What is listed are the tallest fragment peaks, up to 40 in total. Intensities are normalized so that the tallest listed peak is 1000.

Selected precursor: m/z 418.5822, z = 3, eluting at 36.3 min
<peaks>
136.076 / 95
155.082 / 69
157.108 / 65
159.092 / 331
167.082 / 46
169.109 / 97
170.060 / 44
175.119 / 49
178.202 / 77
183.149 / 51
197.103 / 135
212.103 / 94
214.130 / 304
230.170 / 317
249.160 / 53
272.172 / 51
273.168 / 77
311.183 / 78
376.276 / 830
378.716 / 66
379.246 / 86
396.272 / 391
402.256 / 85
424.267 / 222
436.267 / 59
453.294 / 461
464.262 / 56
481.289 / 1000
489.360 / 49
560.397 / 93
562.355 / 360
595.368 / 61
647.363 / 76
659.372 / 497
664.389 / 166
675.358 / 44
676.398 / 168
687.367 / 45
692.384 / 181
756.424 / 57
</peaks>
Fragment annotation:
m/z 376.276: y1 +K[TMT6plex]
m/z 562.355: y2 +W
m/z 676.398: y3 +N
m/z 214.130: b2 +RG
m/z 311.183: b3 +P
m/z 424.267: b4 +L
m/z 481.289: b5 +G
m/z 692.384: b7 +PN
m/z 273.168: y2-NH3^2
m/z 659.372: y3-NH3
m/z 756.424: y4-NH3
m/z 378.716: y4-NH3^2
m/z 197.103: b2-NH3
m/z 464.262: b5-NH3
m/z 675.358: b7-NH3
m/z 396.272: a4
m/z 453.294: a5
m/z 664.389: a7
m/z 155.082: int GP
m/z 212.103: int PN
m/z 159.092: Imm-W
m/z 230.170: cleaved tag
Candidate: RGPLGPNWK[TMT6plex] - 99%
Molecular formula: C55[13C]4H93N16[15N]O13
Calculated monoisotopic mass: 1252.7243 Da
Precursor error: +0.4 ppm
Share of listed intensity explained: 83%
Backbone bonds with an ion: 7 of 8
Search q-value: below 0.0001
Precursor neutral mass: 1252.725 Da

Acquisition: The sample under study is from Mus musculus. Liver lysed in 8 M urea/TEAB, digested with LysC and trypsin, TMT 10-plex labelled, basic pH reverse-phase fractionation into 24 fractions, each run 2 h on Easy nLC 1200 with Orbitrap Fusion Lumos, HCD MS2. Sample details: run type: fraction series; material: liver; genotype: Hlcs floxed; time: 24 h fasted; tmt mix: eGFP-injected control and iCre-injected Hlcs liver knockout; fraction: 3. Cleaved with trypsin. Fragmentation by HCD; spectra measured on Orbitrap Fusion Lumos.